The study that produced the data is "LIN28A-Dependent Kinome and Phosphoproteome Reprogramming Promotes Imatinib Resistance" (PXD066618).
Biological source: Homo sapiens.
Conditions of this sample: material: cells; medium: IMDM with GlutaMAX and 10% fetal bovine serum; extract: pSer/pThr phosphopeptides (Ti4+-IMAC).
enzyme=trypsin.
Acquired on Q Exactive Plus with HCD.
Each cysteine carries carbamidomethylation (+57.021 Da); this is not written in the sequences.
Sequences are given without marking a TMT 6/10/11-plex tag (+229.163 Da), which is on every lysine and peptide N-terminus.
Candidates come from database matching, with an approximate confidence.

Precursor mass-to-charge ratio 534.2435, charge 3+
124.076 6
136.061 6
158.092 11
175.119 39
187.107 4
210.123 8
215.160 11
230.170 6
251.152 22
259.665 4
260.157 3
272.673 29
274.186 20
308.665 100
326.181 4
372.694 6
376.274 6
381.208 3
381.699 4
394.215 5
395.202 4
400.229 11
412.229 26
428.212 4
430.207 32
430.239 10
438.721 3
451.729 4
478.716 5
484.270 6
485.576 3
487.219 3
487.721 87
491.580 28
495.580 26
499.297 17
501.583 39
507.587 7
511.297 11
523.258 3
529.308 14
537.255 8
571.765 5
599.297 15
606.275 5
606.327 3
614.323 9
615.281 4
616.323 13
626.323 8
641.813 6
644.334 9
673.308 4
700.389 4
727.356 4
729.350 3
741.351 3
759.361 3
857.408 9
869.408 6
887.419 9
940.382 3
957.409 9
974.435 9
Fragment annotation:
175.119,y1
274.186,y2
251.152,b2^2+
616.323,b3
308.665,b3^2+
372.694,b4^2+
430.207,b5^2+
974.435,b6
487.721,b6^2+
537.255,b7^2+
158.092,y1-NH3
430.239,y4-H3PO4
529.308,y5-H3PO4
644.334,y6-H3PO4
759.361,y7-H3PO4
887.419,y8-H3PO4
484.270,b2-NH3
599.297,b3-NH3
727.356,b4-NH3
957.409,b6-NH3
478.716,b6-H2O^2+
571.765,b8-H3PO4^2+
615.281,b9-H3PO4^2+
501.583,prec-H3PO4^3+
187.107,internal SV
230.170,intact tag
Putative IDs:
  RDDQDDVS(ph)SVR - 75%
  RDDQDDVSS(ph)VR - 20%
Observed mass: 1599.709 Da